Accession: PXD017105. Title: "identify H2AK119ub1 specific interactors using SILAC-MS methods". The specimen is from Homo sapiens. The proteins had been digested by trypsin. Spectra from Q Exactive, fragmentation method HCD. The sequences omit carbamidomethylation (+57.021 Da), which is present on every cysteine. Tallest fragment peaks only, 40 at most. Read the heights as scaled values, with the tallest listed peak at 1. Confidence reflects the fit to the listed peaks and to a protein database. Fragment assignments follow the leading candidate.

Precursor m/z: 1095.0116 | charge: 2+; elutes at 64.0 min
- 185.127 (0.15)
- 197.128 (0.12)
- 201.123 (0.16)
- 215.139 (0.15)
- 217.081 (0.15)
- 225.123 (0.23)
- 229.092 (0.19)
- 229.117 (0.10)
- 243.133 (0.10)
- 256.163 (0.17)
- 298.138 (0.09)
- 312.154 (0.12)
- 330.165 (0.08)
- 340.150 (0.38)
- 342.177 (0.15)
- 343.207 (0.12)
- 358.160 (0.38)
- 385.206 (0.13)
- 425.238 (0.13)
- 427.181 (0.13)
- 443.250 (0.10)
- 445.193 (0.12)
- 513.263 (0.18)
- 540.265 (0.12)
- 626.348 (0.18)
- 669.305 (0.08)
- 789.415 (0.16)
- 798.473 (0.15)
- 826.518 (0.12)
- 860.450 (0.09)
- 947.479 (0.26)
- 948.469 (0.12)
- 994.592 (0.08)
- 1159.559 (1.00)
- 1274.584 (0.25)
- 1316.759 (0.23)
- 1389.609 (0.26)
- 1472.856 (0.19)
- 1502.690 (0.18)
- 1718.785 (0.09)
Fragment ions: 185.127 is y1 | 256.163 is y2 | 385.206 is y3 | 513.263 is y4 | 626.348 is y5 | 789.415 is y6 | 860.450 is y7 | 947.479 is y8 | 1159.559 is y10 | 1274.584 is y11 | 1389.609 is y12 | 1502.690 is y13 | 243.133 is b2 | 358.160 is b3 | 225.123 is b2-H2O | 340.150 is b3-H2O | 540.265 is b5-H2O | 669.305 is b6-H2O | 215.139 is a2 | 330.165 is a3 | 201.123 is internal-LS | 217.081 is internal-SE | 229.117 is internal-LD | 443.250 is internal-LSEL | 445.193 is internal-DLSE
Sequence: ELDLSELDDPDSAYLQEAR(+10)
Estimated confidence: 0.99
Modified residues: a heavy SILAC label on R19; Elemental formula: C86[13C]6H143N19[15N]4O38; Calculated monoisotopic mass: 2188.0047 Da; Error: +1.8 ppm; Explained intensity: 72%; Bonds covered: 14 of 18; From protein: Death domain-associated protein 6 (DAXX, Q9UER7); Location: 209-227; Organism: Homo sapiens; Observed mass: 2188.009 Da; Stretches of unproven order: E1-L2, L4-E6, P10-D11